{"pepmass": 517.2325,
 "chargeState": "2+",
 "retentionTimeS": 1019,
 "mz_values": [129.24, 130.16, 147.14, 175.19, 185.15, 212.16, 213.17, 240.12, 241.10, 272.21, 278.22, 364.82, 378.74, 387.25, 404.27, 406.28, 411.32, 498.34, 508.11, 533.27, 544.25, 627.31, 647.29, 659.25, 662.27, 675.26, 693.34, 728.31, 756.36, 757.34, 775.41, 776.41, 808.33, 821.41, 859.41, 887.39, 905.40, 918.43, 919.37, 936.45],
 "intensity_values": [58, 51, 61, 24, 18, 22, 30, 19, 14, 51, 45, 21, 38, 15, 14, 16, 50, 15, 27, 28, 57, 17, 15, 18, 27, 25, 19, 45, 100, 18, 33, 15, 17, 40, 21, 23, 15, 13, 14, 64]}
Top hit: PDEREEMK, 99%
Mods: none
Calculated mass: 1032.4546 Da
Precursor mass error: -4.0 ppm
Explained intensity: 49%
Bonds covered: 6 of 7
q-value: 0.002
Organism: Homo sapiens
Measured neutral mass: 1032.450 Da
Termini: one end was not made by the enzyme
Residues the ladder does not order: E3-R4
Identified fragments: b6 (756.36); y7 (936.45); y1 (147.14); y6(2+) (411.32); y2 (278.22); y6 (821.41); b6(2+) (378.74); b2 (213.17); prec-H2O(2+) (508.11); b7 (887.39); a7 (859.41); b6 M+1 (757.34); a2 (185.15); b5 (627.31); b4 (498.34); y7-NH3 (919.37); y7-H2O (918.43)

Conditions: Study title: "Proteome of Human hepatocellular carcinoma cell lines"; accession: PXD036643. Biological source: Homo sapiens. The proteins underwent trypsin digestion. Instrument = Q Exactive HF; fragmentation = HCD. Fragments were measured at unit resolution, so match them within 0.5 m/z.